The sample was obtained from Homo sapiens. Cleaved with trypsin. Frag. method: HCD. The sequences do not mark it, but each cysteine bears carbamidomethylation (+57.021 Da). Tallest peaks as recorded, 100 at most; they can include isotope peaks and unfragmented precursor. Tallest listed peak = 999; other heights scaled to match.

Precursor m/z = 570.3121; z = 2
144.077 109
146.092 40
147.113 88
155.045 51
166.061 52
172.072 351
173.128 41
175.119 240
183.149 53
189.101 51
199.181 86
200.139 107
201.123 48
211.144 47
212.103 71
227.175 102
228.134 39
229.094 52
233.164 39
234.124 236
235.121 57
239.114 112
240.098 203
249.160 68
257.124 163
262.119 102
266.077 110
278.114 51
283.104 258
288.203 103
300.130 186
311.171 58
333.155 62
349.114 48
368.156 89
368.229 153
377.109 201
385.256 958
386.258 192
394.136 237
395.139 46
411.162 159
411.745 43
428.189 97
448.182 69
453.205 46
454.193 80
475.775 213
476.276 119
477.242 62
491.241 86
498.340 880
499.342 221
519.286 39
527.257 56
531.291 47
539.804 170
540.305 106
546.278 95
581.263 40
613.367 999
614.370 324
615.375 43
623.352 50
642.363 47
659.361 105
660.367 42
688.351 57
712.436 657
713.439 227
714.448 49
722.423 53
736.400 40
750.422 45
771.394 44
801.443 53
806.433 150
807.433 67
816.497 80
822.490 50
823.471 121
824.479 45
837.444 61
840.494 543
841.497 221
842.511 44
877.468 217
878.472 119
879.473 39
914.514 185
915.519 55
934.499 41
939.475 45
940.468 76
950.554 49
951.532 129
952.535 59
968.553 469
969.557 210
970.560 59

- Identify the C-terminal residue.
  Arginine, written R.

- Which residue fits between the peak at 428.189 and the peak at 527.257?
  The residue mass of valine (V) is 99.068, which matches the gap of 99.068.

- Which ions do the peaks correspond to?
  613.367 is y5; 385.256 is y3; 498.340 is y4; 712.436 is y6; 840.494 is y7; 968.553 is y8; 172.072 is b1; 614.370 is y5 isotope; 283.104 is b2-NH3; 175.119 is y1; 713.439 is y6 isotope; 841.497 is y7 isotope; 499.342 is y4 isotope; 475.775 is y8-H2O 2+; 969.557 is y8 isotope; 386.258 is y3 isotope; 300.130 is b2; 257.124 is int. QQ; 411.162 is b3-NH3; 368.229 is y3-NH3; 951.532 is y8-NH3; 823.471 is y7-NH3; 476.276 is y8-H2O 2+ isotope; 144.077 is a1; 200.139 is int. QV-CO; 288.203 is y2; 428.189 is b3; 970.560 is y8 2nd isotope; 952.535 is y8-NH3 isotope; 527.257 is b4; 183.149 is int. IP-CO; 822.490 is y7-H2O; 714.448 is y6 2nd isotope; 211.144 is int. IP; 824.479 is y7-NH3 isotope; 615.375 is y5 2nd isotope; 411.745 is y7-H2O 2+; 228.134 is int. QV

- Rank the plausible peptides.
  (+43.01)-QQQVDIPLR
Estimated confidence: 0.99

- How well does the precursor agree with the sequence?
  Expected m/z 570.3120; deviation +0.2 ppm.

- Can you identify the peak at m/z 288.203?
  The signal at m/z 288.203 is annotated y2: the last 2 residues (LR), charge 1+.

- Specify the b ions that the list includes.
  b1, b2, b3 and b4.